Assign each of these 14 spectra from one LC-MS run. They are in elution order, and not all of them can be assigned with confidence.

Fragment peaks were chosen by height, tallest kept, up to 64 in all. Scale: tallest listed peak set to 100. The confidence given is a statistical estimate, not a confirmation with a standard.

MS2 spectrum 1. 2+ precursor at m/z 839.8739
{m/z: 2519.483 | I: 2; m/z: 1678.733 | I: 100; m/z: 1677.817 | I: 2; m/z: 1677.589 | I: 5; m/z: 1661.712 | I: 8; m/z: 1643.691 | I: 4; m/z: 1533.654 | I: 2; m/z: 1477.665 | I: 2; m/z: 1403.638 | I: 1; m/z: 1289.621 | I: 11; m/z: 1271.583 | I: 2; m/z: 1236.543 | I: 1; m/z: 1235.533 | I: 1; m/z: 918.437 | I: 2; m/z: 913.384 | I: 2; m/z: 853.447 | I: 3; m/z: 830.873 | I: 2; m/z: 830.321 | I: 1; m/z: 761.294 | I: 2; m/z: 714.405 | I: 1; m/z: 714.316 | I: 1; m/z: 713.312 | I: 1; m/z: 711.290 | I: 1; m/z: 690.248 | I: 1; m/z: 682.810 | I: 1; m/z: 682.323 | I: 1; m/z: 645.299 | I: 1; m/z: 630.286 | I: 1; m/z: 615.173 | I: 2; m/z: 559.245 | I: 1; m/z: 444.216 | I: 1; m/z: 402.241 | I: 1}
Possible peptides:
1. SNNKDSDC[+57.0215]LGADLNR	good, 90%
PTMs: carbamidomethylation on C8 | Stretches of unproven order: S1-N2, S6-D7, C8-D12, L13-R15
Fragment matches:
402.241 y(3)
444.216 b(4)
559.245 b(5)
682.323 y(12)^2+
761.294 b(7)
830.873 p-H2O^2+
918.437 y(8)
1235.533 y(11)
1236.543 y(11) iso1
1477.665 y(13)
1678.733 p

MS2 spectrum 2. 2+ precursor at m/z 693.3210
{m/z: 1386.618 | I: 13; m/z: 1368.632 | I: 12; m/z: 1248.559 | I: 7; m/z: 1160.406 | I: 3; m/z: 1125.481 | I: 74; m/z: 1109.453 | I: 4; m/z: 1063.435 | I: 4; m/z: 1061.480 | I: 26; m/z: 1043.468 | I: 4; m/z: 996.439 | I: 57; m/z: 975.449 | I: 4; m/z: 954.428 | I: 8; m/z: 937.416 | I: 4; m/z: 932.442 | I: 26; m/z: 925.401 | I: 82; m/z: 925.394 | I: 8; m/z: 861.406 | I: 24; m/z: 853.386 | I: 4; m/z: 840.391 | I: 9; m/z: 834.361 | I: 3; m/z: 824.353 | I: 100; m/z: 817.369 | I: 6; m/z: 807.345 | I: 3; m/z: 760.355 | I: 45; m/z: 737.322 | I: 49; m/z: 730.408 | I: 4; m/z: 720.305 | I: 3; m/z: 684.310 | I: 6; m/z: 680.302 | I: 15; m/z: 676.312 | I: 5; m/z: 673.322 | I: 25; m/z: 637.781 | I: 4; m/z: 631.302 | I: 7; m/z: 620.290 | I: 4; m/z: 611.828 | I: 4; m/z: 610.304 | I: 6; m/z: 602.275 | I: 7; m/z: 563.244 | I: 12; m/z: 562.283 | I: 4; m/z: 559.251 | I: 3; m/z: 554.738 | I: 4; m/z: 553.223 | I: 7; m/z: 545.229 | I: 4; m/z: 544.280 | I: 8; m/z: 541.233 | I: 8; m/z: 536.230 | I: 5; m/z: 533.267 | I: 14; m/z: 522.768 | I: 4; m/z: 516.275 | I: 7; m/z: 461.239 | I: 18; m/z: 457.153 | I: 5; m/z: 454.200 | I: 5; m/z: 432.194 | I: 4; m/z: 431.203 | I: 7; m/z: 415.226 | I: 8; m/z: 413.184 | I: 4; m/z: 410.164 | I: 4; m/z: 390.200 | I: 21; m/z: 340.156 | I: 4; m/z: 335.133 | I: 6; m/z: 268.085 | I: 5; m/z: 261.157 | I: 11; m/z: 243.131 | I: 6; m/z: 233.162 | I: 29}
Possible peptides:
1. FLEATSGM[+15.9949]SAAER	firm, 99%
PTMs: oxidation on M8 | Stretches of unproven order: F1-L2, S9-R13
Fragment matches:
233.162 a(2)
243.131 internal-LE
261.157 b(2)
390.200 b(3)
454.200 y(9)-H2O^2+
461.239 b(4)
533.267 y(5)
544.280 b(5)-H2O
562.283 b(5)
563.244 y(11)^2+
631.302 b(6)-H2O
673.322 y(7)-CH4SO
680.302 y(6)
684.310 p-H2O^2+
737.322 y(7)
760.355 y(8)-CH4SO
824.353 y(8)
861.406 y(9)-CH4SO
925.401 y(9)
932.442 y(10)-CH4SO
996.439 y(10)
1061.480 y(11)-CH4SO
1125.481 y(11)

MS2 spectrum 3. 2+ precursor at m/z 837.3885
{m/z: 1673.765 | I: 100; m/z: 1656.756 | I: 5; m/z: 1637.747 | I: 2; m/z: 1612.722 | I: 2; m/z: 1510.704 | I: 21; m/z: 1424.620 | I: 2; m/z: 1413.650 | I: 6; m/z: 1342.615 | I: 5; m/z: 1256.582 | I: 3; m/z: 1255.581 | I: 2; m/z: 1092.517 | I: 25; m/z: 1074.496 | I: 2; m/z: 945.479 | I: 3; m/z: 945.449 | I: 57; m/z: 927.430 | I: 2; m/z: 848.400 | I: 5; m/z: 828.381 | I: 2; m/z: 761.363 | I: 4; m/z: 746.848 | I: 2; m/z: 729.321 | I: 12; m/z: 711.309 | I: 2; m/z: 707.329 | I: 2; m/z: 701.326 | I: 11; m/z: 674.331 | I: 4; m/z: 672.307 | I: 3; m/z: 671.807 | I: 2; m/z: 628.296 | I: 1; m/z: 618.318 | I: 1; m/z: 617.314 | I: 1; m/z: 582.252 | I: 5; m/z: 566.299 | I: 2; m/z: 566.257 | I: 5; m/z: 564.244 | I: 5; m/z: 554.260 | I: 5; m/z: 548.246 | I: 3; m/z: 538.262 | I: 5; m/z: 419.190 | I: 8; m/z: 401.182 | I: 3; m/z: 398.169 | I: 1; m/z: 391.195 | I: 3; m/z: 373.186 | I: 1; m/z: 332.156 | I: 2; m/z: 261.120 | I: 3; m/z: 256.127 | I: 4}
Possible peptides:
1. YPASYFPSSGHAYAR	firm, 99%
PTMs: none | Stretches of unproven order: H11-R15
Fragment matches:
256.127 internal-PAS
261.120 b(2)
332.156 b(3)
391.195 a(4)
398.169 internal-SYF
401.182 b(4)-H2O
419.190 b(4)
554.260 a(5)
564.244 b(5)-H2O
566.257 internal-PASYF
582.252 b(5)
617.314 y(5)
628.296 y(11)^2+
671.807 y(12)^2+
672.307 y(12)^2+ iso1
674.331 y(6)
701.326 a(6)
707.329 y(13)^2+
711.309 b(6)-H2O
729.321 b(6)
746.848 y(14)-H2O^2+
761.363 y(7)
828.381 p-H2O^2+
848.400 y(8)
927.430 y(9)-H2O
945.449 y(9)
1074.496 y(10)-H2O
1092.517 y(10)
1255.581 y(11)
1256.582 y(11) iso1
1342.615 y(12)
1413.650 y(13)
1510.704 y(14)
1673.765 p

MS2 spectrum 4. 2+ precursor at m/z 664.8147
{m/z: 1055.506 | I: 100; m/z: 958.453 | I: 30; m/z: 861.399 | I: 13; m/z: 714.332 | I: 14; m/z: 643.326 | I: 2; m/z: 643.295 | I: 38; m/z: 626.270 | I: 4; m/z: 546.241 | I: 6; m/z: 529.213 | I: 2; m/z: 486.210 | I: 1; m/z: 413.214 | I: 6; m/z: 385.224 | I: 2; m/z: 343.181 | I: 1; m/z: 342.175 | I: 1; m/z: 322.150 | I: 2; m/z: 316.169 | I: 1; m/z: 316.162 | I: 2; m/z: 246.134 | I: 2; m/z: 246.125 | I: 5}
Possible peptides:
1. C[+57.0215]IPPFAPPNC[+57.0215]R	firm, 99%
PTMs: carbamidomethylation on C1 and carbamidomethylation on C10 | Stretches of unproven order: C1-I2, P8-R11
Fragment matches:
246.125 a(2)
316.162 internal-PFA
322.150 y(5)^2+
343.181 a(3)
413.214 internal-PPFA
529.213 y(4)-NH3
546.241 y(4)
626.270 y(5)-NH3
643.295 y(5)
714.332 y(6)
861.399 y(7)
958.453 y(8)
1055.506 y(9)

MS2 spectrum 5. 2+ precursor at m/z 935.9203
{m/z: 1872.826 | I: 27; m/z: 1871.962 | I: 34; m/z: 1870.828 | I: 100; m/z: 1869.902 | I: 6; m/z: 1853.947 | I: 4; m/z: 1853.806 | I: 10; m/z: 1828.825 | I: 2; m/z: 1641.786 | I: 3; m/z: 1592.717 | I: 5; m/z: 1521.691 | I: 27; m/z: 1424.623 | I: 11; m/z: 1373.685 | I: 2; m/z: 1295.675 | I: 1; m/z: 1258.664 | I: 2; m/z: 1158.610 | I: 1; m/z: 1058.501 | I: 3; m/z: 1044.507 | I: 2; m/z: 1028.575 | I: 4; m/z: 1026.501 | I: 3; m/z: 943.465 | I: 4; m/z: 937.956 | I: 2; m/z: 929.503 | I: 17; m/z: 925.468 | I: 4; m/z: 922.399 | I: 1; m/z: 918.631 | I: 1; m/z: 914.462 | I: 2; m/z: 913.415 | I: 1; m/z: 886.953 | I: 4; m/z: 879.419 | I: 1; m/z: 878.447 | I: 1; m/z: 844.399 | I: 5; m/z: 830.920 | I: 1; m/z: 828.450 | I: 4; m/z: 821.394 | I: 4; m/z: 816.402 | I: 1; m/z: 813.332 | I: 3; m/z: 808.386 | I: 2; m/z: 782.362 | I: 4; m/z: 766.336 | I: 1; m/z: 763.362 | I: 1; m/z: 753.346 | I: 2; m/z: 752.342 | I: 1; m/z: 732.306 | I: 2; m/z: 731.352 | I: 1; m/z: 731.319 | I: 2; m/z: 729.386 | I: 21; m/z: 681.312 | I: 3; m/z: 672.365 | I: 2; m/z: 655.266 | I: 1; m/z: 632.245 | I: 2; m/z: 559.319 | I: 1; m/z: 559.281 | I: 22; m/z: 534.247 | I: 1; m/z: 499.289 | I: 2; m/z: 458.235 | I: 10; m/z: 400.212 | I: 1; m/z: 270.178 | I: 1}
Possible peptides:
1. MFAPHNDYITFAC[+57.0215]QR	good, 90%
PTMs: carbamidomethylation on C13 | Stretches of unproven order: M1-F2, H5-D7, Y8-I9, A12-R15
Fragment matches:
534.247 y(4)
681.312 y(5)
752.342 y(12)-H2O^2+
782.362 y(6)
813.332 b(7)
1058.501 y(8)
1424.623 y(11)
1521.691 y(12)
1592.717 y(13)
1870.828 p
Probably mixed in: VIGTQDTEVTVGITPDAR, 2+, precursor 936.48. Ions: y(4) 458.235, b(5) 499.289, y(5) 559.281, y(6) 672.365, y(7) 729.386, y(8) 828.450, b(8) 844.399, y(9) 929.503, b(9) 943.465, y(10) 1028.575, y(12) 1258.664, y(13) 1373.685

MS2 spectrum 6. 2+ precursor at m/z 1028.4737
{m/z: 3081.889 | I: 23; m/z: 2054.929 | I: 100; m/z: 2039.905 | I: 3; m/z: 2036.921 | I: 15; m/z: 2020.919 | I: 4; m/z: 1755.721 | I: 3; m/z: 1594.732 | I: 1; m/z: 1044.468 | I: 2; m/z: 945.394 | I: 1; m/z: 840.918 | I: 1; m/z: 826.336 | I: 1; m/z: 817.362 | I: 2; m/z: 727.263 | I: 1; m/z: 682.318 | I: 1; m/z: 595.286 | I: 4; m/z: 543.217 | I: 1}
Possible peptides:
1. EHFEDSVTVSELSPGMYK at M+1	good, 90%
PTMs: none | Stretches of unproven order: E1-E4, D5-T8, S10-L12, P14-K18
Fragment matches:
543.217 b(4)
595.286 y(5)
682.318 y(6)
727.263 b(6)-H2O
826.336 b(7)-H2O
945.394 b(8)
1044.468 b(9)
2054.929 p

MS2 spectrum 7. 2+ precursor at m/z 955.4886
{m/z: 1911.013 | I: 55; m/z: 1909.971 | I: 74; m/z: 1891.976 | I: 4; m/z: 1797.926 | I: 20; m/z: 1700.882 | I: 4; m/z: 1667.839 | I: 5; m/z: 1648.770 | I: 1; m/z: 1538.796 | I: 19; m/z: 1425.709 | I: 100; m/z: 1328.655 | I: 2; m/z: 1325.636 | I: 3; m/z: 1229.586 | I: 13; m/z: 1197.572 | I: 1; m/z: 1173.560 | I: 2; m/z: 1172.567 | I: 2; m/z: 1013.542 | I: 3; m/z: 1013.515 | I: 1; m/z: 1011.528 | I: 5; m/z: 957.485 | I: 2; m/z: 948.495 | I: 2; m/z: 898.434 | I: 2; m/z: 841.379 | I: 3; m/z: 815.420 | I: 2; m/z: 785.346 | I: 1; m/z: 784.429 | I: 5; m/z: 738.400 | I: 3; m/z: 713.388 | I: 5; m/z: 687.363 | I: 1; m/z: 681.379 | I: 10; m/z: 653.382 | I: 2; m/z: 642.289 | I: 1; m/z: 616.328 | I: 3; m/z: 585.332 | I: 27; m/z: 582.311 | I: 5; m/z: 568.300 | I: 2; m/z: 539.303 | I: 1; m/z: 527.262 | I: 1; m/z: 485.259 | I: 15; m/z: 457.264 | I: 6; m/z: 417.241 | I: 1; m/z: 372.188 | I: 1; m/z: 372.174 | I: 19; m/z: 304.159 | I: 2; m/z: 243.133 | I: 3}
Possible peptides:
1. LEELPVGC[+57.0215]LDAQPALER	firm, 99%
PTMs: carbamidomethylation on C8 | Stretches of unproven order: L1-E2, L9-D10, P13-A14, E16-R17
Fragment matches:
243.133 b(2)
304.159 y(2)
372.174 b(3)
417.241 y(3)
457.264 a(4)
485.259 b(4)
527.262 internal-PVGC[+57.0215]L
568.300 y(5)-NH3
582.311 b(5)
585.332 y(5)
642.289 internal-PVGC[+57.0215]LD
653.382 a(6)
681.379 b(6)
713.388 y(6)
738.400 b(7)
784.429 y(7)
898.434 b(8)
1172.567 y(10)
1173.560 y(10) iso1
1197.572 b(11)
1229.586 y(11)
1325.636 b(12)
1328.655 y(12)
1425.709 y(13)
1538.796 y(14)
1667.839 y(15)
1909.971 p

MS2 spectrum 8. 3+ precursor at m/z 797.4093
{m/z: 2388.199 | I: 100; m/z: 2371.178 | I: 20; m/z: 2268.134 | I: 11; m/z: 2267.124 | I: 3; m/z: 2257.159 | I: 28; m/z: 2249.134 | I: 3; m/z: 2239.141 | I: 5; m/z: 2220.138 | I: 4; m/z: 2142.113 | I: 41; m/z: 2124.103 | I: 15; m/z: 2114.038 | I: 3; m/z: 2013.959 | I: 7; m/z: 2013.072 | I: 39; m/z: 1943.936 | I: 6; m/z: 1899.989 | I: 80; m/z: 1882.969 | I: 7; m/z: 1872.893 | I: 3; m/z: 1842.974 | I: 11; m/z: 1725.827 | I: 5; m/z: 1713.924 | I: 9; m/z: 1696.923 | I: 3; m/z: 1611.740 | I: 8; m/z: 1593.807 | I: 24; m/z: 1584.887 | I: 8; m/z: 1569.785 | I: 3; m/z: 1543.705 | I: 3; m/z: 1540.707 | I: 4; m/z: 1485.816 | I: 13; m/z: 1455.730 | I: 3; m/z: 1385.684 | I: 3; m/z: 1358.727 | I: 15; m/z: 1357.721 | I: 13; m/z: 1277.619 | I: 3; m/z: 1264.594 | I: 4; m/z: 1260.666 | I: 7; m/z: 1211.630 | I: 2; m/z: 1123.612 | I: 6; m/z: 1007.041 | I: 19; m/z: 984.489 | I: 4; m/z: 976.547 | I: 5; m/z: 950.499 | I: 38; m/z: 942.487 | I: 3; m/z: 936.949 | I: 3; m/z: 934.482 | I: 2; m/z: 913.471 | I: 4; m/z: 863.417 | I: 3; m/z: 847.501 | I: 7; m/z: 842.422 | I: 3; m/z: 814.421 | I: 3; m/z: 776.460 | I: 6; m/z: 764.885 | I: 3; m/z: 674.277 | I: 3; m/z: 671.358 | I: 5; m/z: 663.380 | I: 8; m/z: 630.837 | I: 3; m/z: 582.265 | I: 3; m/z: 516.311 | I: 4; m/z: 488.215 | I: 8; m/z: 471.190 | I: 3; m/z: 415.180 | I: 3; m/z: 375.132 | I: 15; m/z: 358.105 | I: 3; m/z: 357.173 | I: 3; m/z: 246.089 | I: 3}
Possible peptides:
1. M[+15.9949]EELGTEVKPHFEAIFAAVQK	good, 90%
PTMs: oxidation on M1 | Stretches of unproven order: M1-T6, A17-K21
Fragment matches:
516.311 y(5)
630.837 y(11)^2+
663.380 y(6)
776.460 y(7)
847.501 y(8)
976.547 y(9)
1123.612 y(10)
1260.666 y(11)
1357.721 y(12)
1358.727 y(12) iso1
1485.816 y(13)
1543.705 b(13)
1584.887 y(14)
1713.924 y(15)

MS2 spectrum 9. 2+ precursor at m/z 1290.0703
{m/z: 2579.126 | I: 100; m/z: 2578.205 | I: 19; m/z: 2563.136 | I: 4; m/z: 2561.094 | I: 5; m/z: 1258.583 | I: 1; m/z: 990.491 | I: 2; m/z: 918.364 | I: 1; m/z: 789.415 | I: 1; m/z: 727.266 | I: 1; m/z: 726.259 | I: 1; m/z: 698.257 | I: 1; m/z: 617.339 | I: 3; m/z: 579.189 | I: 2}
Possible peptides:
1. DC[+57.0215]M[+15.9949]GVFTDAGLMFQSNTAGGTNIR	tentative, 60%
Fragment matches:
579.189 b(5)
617.339 y(6)
698.257 a(6)
726.259 b(6)
789.415 y(8)
990.491 y(10)
2579.126 p

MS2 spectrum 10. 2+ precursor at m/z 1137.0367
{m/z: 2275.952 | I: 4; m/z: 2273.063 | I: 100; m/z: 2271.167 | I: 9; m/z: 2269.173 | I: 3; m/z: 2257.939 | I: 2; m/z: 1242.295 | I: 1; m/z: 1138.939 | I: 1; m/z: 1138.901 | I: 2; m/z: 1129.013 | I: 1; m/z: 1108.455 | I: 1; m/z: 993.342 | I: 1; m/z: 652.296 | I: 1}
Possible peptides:
1. YPYVEISSILGPDSAYDNNR	tentative, 60%
Fragment matches:
652.296 b(5)
1108.455 y(10)
2273.063 p

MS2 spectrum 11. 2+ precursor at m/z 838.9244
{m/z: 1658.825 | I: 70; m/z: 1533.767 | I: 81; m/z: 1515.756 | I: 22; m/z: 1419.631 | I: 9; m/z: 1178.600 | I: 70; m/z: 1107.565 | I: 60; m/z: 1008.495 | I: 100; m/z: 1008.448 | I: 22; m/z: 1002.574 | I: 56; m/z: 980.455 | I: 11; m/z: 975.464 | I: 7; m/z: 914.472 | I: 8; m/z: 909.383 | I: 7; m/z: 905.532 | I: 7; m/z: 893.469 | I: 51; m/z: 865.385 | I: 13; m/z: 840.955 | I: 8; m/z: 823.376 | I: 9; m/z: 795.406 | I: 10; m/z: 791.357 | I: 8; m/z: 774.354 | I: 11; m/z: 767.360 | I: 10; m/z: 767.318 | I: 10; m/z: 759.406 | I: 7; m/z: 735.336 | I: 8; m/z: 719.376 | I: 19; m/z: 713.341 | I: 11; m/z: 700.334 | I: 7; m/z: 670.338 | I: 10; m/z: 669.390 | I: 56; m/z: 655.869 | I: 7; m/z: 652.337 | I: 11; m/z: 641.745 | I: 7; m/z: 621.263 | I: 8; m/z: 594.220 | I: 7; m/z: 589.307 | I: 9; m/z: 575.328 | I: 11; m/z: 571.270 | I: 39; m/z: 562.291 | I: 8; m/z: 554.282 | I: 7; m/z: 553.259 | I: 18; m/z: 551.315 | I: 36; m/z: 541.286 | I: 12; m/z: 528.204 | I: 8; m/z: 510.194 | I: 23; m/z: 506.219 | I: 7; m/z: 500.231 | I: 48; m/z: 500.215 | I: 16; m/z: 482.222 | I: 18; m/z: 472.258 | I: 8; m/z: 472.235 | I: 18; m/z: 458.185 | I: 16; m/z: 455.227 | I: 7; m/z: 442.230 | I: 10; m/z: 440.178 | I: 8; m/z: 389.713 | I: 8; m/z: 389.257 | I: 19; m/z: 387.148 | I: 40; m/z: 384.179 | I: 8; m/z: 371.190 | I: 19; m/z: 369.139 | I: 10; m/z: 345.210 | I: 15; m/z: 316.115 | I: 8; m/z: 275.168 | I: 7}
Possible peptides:
1. EADAIAVDGGQVYIAGK	tentative, 45%
2. EADALAVDGGQVYIAGK	tentative, 45%
The sequence fits with Ile and with Leu.
Fragment matches, taking the likeliest candidate:
275.168 y(3)
316.115 b(3)
369.139 b(4)-H2O
371.190 internal-ADAI
387.148 b(4)
472.235 a(5)
482.222 b(5)-H2O
500.231 b(5)
551.315 y(5)
553.259 b(6)-H2O
571.270 b(6)
589.307 y(12)^2+
652.337 b(7)-H2O
670.338 b(7)
767.360 b(8)-H2O

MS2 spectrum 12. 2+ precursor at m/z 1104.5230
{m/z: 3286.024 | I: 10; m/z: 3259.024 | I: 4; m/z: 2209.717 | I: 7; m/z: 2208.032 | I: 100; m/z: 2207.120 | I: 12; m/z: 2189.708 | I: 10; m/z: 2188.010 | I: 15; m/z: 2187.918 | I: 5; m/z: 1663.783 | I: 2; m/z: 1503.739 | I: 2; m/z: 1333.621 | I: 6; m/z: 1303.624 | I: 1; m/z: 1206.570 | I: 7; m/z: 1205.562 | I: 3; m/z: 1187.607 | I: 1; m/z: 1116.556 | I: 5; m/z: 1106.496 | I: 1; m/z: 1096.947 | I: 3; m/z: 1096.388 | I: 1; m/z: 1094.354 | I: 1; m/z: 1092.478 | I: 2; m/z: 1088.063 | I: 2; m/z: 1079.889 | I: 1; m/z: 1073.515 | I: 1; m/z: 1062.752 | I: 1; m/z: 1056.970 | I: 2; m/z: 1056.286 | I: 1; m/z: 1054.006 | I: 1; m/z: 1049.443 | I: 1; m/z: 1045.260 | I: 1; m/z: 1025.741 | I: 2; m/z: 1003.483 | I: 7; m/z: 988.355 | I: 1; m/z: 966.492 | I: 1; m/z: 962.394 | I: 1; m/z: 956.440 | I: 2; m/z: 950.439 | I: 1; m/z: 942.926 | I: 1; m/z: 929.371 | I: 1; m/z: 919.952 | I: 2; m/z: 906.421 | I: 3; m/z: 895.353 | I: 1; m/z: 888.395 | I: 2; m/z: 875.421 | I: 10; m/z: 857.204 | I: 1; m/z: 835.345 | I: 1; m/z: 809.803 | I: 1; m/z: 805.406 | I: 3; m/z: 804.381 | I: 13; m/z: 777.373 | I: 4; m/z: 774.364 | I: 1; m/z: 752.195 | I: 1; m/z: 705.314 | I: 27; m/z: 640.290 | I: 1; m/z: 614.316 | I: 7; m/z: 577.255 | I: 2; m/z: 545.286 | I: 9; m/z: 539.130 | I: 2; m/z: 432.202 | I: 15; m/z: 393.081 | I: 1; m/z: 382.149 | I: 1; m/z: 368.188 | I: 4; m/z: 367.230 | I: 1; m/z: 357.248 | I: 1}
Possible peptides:
1. NALSLDYEDALQAVC[+57.0215]LPC[+57.0215]R	firm, 99%
PTMs: carbamidomethylation on C15 and carbamidomethylation on C18 | Stretches of unproven order: N1-D6, P17-R19
Fragment matches:
368.188 b(4)-H2O
432.202 y(3)
545.286 y(4)
614.316 b(6)
705.314 y(5)
777.373 b(7)
804.381 y(6)
875.421 y(7)
888.395 b(8)-H2O
906.421 b(8)
1003.483 y(8)
1092.478 b(10)
1116.556 y(9)
1187.607 y(10)
1205.562 b(11)
1333.621 b(12)
1503.739 b(14)
1663.783 b(15)
2208.032 p

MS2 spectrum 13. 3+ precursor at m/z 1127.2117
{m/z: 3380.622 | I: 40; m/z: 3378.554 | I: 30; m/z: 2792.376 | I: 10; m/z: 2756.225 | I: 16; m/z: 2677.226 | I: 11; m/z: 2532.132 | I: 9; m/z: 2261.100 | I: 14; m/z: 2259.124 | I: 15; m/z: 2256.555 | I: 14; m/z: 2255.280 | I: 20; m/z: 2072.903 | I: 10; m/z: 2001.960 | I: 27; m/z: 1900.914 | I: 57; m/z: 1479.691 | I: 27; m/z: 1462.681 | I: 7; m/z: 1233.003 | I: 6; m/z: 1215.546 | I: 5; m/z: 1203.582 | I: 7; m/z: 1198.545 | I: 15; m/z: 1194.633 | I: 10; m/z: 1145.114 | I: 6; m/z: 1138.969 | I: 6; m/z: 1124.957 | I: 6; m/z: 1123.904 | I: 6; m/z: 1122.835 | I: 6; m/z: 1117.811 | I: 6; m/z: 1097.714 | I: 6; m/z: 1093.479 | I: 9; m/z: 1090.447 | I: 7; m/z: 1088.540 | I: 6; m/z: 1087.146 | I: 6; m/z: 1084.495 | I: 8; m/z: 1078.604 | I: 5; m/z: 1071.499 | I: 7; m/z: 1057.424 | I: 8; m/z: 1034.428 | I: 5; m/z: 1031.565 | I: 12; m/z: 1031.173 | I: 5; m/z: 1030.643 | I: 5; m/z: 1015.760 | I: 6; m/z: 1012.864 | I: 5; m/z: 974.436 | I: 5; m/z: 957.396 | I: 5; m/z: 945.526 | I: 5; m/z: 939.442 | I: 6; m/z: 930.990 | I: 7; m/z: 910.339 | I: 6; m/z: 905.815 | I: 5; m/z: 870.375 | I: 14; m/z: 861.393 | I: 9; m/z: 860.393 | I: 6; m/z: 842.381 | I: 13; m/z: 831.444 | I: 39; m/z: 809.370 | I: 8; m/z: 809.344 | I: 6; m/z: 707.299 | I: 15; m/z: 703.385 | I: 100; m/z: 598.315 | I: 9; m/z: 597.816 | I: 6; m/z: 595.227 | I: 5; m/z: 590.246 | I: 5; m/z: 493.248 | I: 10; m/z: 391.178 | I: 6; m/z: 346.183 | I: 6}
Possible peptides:
1. DVTSGEGTINFSGLTPGM[+15.9949]EYIYSLQPLFNGR	good, 90%
PTMs: oxidation on M18 | Stretches of unproven order: D1-I9, S12-L14, P16-Y20, S23-L24, P26-L27, N29-R31
Fragment matches:
346.183 y(3)
493.248 y(4)
597.816 y(10)^2+
598.315 y(10)^2+ iso1
703.385 y(6)
707.299 internal-PGM[+15.9949]EYI
831.444 y(7)
842.381 b(9)-H2O
860.393 b(9)
974.436 b(10)
1031.565 y(9)
1194.633 y(10)
1203.582 y(21)^2+
1462.681 b(15)-NH3
1479.691 b(15)
1900.914 y(16)
2001.960 y(17)
2072.903 b(20)
2259.124 y(20)
2532.132 b(24)-NH3
2677.226 b(25)
2756.225 b(26)-H2O

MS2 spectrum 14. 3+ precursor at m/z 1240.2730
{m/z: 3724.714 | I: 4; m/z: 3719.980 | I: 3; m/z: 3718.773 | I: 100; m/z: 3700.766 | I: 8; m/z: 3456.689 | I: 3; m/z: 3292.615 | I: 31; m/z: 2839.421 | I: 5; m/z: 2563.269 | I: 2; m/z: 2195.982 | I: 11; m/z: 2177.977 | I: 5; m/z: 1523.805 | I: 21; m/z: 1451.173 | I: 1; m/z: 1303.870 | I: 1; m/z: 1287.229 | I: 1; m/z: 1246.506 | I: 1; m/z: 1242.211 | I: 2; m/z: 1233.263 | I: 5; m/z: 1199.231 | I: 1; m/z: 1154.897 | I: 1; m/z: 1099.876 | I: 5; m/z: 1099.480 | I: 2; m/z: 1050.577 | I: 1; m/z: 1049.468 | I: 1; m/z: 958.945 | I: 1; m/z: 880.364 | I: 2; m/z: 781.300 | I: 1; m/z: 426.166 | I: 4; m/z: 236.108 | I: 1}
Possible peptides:
1. DFYPEEVYITWLHSDNSVPQTFYTTTNLIPK	tentative, 60%
Fragment matches:
426.166 b(3)
781.300 b(6)
880.364 b(7)
1050.577 y(9)
1523.805 y(13)
2177.977 b(18)-H2O
2195.982 b(18)
2563.269 y(22)
2839.421 y(24)
3456.689 y(29)
3718.773 p

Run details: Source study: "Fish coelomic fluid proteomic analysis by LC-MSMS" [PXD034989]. Digested with trypsin. What were the spectra measured on? timsTOF Pro.